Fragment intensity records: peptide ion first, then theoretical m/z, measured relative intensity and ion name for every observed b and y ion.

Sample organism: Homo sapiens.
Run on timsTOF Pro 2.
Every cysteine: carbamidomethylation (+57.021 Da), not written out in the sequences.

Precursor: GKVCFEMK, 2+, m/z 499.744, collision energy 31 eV
278.153 : 999 y2
714.295 : 936 y5
592.291 : 711 b5
554.264 : 675 y4
407.196 : 576 y3
813.363 : 414 y6
285.192 : 288 b3
721.334 : 189 b6
445.223 : 99 b4

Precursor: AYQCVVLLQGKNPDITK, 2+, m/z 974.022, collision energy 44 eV
248.160 : 999 y2
573.324 : 833 y5
872.484 : 563 y8
1000.542 : 154 y9
1325.779 : 128 y12

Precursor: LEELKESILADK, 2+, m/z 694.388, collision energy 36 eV
372.177 : 999 b3
333.177 : 772 y3
1145.641 : 747 y10
646.377 : 658 y6
903.515 : 366 y8
775.420 : 317 y7
1241.662 : 292 b11
742.398 : 244 b6
829.430 : 235 b7
942.514 : 203 b8
1055.598 : 203 b9
485.261 : 187 b4
559.345 : 187 y5
262.140 : 179 y2
446.261 : 171 y4
243.134 : 97 b2
1016.599 : 89 y9
613.356 : 81 b5

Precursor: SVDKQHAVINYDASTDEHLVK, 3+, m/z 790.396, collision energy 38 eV
978.537 : 999 b9
489.772 : 850 b9^2
383.696 : 836 b7^2
500.259 : 638 y9^2
359.265 : 602 y3
430.230 : 581 b4
464.740 : 567 y8^2
433.230 : 510 b8^2
348.177 : 503 b6^2
1005.961 : 482 b18^2
865.453 : 468 b8
999.511 : 460 y9
695.347 : 411 b6
1277.601 : 404 y11
1391.644 : 404 y12
628.325 : 397 b11^2
546.793 : 376 b10^2
685.839 : 369 b12^2
970.479 : 354 y17^2
558.288 : 347 b5
721.357 : 347 b13^2
625.367 : 326 y5
1504.728 : 319 y13
764.873 : 312 b14^2
1034.526 : 283 y18^2
766.384 : 276 b7
1114.537 : 276 y10
1062.503 : 241 b19^2
841.441 : 234 y7
187.108 : 227 b2
421.224 : 177 y7^2
740.394 : 177 y6
1112.037 : 170 b20^2
557.772 : 149 y10^2
1092.040 : 92 y19^2
496.324 : 71 y4
696.326 : 71 y12^2
928.473 : 71 y8
1255.643 : 71 b11

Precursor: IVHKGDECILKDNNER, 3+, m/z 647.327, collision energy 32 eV
647.274 : 999 y5
795.881 : 752 y13^2
350.219 : 698 b3
731.833 : 666 y12^2
864.410 : 473 y14^2
583.305 : 440 b10^2
704.866 : 440 b12^2
1462.659 : 408 y12
645.809 : 398 y10^2
647.353 : 354 b11^2
526.763 : 301 b9^2
304.162 : 247 y2
532.247 : 247 y4
775.369 : 107 y6
888.453 : 107 y7
1165.603 : 107 b10

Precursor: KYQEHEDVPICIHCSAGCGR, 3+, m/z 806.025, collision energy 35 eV
694.305 : 999 y12^2
449.193 : 873 y4
767.292 : 799 y7
509.221 : 589 y9^2
589.237 : 589 y10^2
620.304 : 589 b10^2
645.779 : 547 y11^2
607.262 : 536 y6
549.267 : 505 b4
865.874 : 505 y15^2
452.679 : 484 y8^2
686.326 : 421 b5
1512.715 : 400 b12
904.351 : 337 y8
1387.603 : 337 y12
801.353 : 315 y14^2
1017.435 : 273 y9
743.839 : 263 y13^2
515.235 : 231 b8^2
1177.466 : 231 y10
520.230 : 221 y5
825.391 : 210 b13^2
998.925 : 158 y17^2
934.403 : 126 y16^2
905.406 : 116 b14^2
1029.464 : 105 b8

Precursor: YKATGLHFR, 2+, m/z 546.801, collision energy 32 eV
801.437 : 999 y7
730.399 : 431 y6
629.352 : 271 y5
363.203 : 169 b3
929.532 : 160 y8
292.166 : 152 b2
521.272 : 137 b5
459.246 : 130 y3
572.330 : 102 y4
634.356 : 91 b6
464.250 : 78 b4
322.187 : 48 y2

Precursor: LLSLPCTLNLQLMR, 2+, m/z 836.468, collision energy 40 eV
1245.644 : 999 y10
314.207 : 348 b3
660.386 : 344 y5
419.243 : 336 y3
227.175 : 315 b2
785.423 : 290 b7
988.561 : 214 y8
1012.550 : 214 b9
427.292 : 189 b4
306.159 : 172 y2
887.513 : 160 y7
1148.591 : 160 y9
1445.760 : 139 y12
547.302 : 84 y4
774.429 : 50 y6
524.344 : 42 b5
1358.728 : 42 y11

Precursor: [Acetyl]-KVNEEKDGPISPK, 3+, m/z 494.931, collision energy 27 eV
331.198 : 999 y3
444.282 : 560 y4
541.334 : 384 y5
576.798 : 353 b10^2
520.256 : 268 b9^2
942.453 : 262 b8
471.730 : 231 b8^2
443.219 : 183 b7^2
1039.505 : 140 b9

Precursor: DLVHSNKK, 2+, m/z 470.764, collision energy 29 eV
794.416 : 999 b7
275.208 : 930 y2
465.246 : 555 b4
389.251 : 513 y3
476.283 : 347 y4
613.342 : 347 y5
229.118 : 319 b2
712.410 : 139 y6